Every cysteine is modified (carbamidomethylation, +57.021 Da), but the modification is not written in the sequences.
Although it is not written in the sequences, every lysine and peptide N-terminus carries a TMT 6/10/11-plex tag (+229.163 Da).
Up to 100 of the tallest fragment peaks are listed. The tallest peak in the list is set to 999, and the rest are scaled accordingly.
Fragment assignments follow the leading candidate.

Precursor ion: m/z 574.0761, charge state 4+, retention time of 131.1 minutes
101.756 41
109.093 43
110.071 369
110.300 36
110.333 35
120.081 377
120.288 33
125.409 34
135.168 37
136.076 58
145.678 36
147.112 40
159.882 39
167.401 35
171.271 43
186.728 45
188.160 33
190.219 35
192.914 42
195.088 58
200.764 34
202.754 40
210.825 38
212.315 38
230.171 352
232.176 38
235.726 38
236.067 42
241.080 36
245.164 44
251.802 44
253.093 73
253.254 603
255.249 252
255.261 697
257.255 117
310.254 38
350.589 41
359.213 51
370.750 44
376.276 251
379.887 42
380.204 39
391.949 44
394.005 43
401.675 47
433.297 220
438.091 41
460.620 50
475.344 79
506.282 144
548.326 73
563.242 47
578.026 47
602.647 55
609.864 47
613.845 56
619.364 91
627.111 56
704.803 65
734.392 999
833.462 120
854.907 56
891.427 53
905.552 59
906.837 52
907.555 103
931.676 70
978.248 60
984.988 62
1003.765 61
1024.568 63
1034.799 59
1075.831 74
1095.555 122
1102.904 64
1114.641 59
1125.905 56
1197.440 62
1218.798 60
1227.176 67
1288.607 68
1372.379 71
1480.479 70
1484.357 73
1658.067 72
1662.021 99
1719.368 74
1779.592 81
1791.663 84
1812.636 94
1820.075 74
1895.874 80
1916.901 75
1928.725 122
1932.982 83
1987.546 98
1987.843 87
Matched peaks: immonium H (110.071); immonium F (120.081); intact tag (230.171); b1 (359.213); y1 (376.276); y2 (433.297); b2 (506.282); y3 (548.326); b3 (619.364); b4 (734.392); b5 (833.462); b7 (1095.555)
ID: EFLDVFDHGVKDGK
Estimated confidence: confident, 99%
PTMs: only the fixed ones | Molecular formula: C97[13C]12H168N21[15N]3O29 | Precursor mass error: +1.3 ppm | Share of listed intensity explained: 34% | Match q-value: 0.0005 | Species: Mytilus galloprovincialis

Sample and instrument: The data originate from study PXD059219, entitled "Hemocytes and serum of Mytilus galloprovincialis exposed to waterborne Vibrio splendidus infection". The analysed material came from Mytilus galloprovincialis. Experimental condition: run type: fraction series; material: hemocytes; tmt mix: 5 control and 5 Vibrio splendidus infected pools; fraction: high pH fraction 6. Digestion of the proteins employed trypsin. Acquisition instrument: LTQ Orbitrap Elite.